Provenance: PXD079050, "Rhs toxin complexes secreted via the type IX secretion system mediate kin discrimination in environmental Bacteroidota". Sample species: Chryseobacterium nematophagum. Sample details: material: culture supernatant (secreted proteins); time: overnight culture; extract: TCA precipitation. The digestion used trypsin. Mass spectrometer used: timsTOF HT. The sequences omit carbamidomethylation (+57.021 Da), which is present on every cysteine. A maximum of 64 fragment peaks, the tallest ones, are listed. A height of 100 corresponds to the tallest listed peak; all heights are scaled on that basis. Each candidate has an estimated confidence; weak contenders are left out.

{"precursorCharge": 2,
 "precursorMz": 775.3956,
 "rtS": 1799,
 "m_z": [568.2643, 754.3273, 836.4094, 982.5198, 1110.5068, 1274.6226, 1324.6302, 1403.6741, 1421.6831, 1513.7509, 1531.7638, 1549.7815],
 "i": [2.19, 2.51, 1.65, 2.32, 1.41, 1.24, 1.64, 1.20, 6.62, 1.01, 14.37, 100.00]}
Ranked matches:
#1 KPTIENIADYEEK - strong
Monoisotopic mass: 1548.7672 Da; Precursor mass error: +6.1 ppm; Bond coverage: 7 of 12; Observed mass: 1548.777 Da
Assignments:
y4+: 568.2643
y6+: 754.3273
b9+: 982.5198
y9+: 1110.5068
b11+: 1274.6226
y11+: 1324.6302
b12+: 1403.6741
y12+: 1421.6831
prec+: 1549.7815